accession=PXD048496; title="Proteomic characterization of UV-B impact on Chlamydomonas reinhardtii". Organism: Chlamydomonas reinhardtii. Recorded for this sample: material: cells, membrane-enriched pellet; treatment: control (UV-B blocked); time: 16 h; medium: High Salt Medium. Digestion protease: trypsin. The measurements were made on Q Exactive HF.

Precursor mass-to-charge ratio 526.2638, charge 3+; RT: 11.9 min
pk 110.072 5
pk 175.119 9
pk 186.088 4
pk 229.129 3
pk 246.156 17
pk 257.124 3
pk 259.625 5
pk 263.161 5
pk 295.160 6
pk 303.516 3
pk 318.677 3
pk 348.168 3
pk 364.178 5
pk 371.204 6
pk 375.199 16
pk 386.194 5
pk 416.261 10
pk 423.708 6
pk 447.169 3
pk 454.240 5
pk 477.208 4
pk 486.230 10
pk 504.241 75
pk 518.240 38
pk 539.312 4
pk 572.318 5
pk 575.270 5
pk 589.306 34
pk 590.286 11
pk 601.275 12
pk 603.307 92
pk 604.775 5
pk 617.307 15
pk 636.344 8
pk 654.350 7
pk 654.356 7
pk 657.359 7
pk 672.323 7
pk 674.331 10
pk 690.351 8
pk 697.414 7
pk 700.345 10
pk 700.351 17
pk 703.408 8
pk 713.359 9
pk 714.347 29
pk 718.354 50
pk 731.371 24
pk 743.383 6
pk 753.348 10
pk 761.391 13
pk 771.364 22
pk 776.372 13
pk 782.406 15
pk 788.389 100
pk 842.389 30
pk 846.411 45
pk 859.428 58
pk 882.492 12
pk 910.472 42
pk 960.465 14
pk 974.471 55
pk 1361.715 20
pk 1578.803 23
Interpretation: VRDM[Oxidation]VTAGQVEEAR
Confidence: 0.99
Not ruled out: none
Mods: oxidation on M4
Error: +1.3 ppm
Matched intensity: 69%
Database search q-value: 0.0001
From protein: Proton pump-interactor 1 (CHLRE_03g194350v5, A0A2K3DYI3)
Species: Chlamydomonas reinhardtii
Neutral mass: 1575.770 Da
Order taken from the database: V1-D3
Marked peaks: y(1) 175.12, int(GQ) 186.09, y(2)-NH3 229.13, y(2) 246.16, int(AGQ) 257.12, b(4)++ 259.63, b(3) 371.20, y(3) 375.20, b(7)-H2O++ 386.19, b(8)++ 423.71, b(4)-CH4SO 454.24, y(4)-H2O 486.23, y(4) 504.24, b(4) 518.24, y(5) 603.31, b(5) 617.31, b(6)-CH4SO 654.36, b(6)-H2O 700.35, y(6)-H2O 713.36, y(6)-NH3 714.35, b(6) 718.35, y(6) 731.37, y(7)-NH3 771.36, y(7) 788.39, b(8) 846.41, y(8) 859.43, b(9)-CH4SO 910.47, y(9) 960.47, b(9) 974.47